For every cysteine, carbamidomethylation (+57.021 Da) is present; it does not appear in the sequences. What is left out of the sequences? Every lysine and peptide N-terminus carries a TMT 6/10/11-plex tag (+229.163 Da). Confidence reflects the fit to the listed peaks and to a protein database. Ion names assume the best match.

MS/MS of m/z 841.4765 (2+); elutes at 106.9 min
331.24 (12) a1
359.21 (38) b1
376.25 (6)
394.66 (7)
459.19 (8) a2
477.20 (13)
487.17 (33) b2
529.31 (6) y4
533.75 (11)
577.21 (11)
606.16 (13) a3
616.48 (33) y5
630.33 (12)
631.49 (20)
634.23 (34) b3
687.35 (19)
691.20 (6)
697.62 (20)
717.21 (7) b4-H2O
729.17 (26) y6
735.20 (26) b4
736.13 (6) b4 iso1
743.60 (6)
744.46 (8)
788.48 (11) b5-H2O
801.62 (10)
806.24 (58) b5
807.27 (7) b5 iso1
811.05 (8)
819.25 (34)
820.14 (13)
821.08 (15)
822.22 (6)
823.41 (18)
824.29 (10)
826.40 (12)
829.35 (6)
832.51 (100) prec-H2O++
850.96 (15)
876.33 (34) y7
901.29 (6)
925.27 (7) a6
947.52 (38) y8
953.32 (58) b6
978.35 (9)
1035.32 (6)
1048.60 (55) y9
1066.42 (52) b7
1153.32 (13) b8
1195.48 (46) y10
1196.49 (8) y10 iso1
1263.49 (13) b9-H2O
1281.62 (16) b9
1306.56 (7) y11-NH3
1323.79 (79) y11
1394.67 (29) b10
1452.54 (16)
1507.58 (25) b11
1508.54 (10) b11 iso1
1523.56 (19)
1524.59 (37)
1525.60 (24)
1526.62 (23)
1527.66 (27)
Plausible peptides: {"EQFTAFLSQLLR": "99%"}
PTMs: only the fixed ones
Chemical formula: C75[13C]4H125N18[15N]O21
Theoretical neutral mass: 1680.9402 Da
Matched intensity: 67%
Bond coverage: 11 of 11
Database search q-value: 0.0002
Source protein: MTOR-associated protein MEAK7 (Meak7, Q8K0P3)
Location: 87-98
Protein's organism: Mus musculus

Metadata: Derived from Mus musculus. Protease for the digest: trypsin. MS2 fragmentation method: CID. Fragment masses are of low resolution, good to about 0.5 m/z.